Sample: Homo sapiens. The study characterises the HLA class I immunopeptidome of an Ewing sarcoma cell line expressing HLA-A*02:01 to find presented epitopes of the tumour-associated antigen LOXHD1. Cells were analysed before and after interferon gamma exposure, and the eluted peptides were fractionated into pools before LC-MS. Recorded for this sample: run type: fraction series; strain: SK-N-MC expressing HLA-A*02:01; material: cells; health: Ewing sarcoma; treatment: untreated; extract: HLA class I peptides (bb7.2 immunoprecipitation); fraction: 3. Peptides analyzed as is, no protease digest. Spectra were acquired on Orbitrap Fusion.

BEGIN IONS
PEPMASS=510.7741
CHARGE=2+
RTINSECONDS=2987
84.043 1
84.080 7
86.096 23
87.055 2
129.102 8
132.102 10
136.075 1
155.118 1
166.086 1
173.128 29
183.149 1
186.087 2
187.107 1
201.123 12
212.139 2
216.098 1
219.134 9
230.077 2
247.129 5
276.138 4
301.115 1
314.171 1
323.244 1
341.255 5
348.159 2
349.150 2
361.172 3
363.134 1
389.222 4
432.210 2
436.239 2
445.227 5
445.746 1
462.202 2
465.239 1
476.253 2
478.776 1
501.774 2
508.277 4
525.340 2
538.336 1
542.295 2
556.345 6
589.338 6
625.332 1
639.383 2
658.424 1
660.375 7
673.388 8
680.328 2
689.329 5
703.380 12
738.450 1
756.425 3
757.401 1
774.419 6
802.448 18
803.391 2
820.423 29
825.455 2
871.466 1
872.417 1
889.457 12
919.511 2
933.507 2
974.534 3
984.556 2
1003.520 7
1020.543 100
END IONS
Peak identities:
84.080  K-NH3 immonium
86.096  L/I immonium
87.055  N immonium
132.102  y1
173.128  a2
186.087  internal AN
201.123  b2
230.077  internal ND
247.129  y2
276.138  internal M[+15.9949]K
301.115  internal AND
348.159  b3
361.172  y3
389.222  internal LM[+15.9949]K
432.210  y4
445.227  b8++
476.253  b4
478.776  prec-CH4SO++
501.774  prec-H2O++
525.340  b5-CH4SO
589.338  b5
660.375  b6
673.388  y6
756.425  y7-CH4SO
774.419  b7
803.391  y7-NH3
820.423  y7
872.417  b8-NH3
933.507  y8
1020.543  prec
Sequence: SLM[+15.9949]KIANDI
Probability correct: 99%
Modifications: oxidation on M3
Elemental formula: C43H77N11O15S
Theoretical neutral mass: 1019.5321 Da
Explained intensity: 69%
Bond coverage: 8 of 8
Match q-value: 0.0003
From protein: Fumarate hydratase, mitochondrial (FH, P07954)